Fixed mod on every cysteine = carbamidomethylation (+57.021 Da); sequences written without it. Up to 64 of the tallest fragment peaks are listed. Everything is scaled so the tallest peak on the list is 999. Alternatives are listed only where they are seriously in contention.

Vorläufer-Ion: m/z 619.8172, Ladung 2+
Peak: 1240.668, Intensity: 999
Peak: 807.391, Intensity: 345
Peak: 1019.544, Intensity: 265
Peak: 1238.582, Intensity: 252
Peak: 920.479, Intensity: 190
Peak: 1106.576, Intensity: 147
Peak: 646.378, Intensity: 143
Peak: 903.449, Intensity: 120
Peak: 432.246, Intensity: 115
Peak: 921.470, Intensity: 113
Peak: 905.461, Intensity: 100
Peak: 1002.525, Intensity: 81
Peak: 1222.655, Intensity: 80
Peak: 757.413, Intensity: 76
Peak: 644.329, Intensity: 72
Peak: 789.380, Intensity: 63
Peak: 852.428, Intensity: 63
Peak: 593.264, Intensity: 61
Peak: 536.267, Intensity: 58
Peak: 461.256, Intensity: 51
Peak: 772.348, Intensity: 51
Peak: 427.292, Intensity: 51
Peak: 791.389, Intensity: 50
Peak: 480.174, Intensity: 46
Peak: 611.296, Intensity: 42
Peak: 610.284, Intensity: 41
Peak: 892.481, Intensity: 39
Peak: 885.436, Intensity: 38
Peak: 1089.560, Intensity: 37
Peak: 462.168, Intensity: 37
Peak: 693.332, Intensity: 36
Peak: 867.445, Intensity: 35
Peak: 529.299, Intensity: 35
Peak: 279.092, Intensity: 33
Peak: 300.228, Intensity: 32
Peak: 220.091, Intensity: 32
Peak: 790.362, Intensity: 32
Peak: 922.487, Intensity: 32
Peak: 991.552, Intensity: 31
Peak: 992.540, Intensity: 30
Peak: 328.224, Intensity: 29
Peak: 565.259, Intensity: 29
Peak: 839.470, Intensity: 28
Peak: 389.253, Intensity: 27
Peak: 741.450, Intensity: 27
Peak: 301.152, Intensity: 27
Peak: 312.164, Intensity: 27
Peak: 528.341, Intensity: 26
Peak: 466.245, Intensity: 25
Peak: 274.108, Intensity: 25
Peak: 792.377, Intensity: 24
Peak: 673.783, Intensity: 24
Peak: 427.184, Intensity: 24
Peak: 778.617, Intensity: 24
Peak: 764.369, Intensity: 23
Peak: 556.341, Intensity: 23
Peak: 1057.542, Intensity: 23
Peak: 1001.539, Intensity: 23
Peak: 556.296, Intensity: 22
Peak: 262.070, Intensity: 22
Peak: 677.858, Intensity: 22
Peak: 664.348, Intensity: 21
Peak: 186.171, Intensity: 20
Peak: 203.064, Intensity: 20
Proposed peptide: YDNSLK(hib)IVSN
Est. probability: 0.90
Error: +0.7 ppm; Matched intensity: 43%; Cleavages seen: 6 of 9; Neutral mass: 1237.620 Da; Cleavage: one end was not made by the enzyme
Assignments: b6+ 807.391; b8+ 1019.544; b7+ 920.479; b9+ 1106.576; y5+ 646.378; b7-NH3+ 903.449; y4+ 432.246; b8-NH3+ 1002.525; b6-H2O+ 789.380; b5+ 593.264; internal K(hib)IV 427.292; b4+ 480.174; a7+ 892.481; b4-H2O+ 462.168; internal NSLK(hib) 529.299; internal LK(hib)-CO 300.228; y2+ 220.091; b6-NH3+ 790.362; a8+ 991.552; internal LK(hib) 328.224; a5+ 565.259; y6-H2O+ 741.450; y3-H2O+ 301.152; internal SLK(hib)I 528.341; b8-H2O+ 1001.539

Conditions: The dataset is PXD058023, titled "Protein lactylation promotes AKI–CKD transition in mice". The sample derives from Mus musculus. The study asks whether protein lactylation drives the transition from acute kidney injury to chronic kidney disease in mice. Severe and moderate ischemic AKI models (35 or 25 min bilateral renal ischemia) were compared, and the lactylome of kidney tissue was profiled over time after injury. The sample: material: kidney. Enzyme: trypsin. Analysis was carried out on timsTOF Pro. Fragment peaks have been charge-reduced to 1+ wherever their charge could be determined.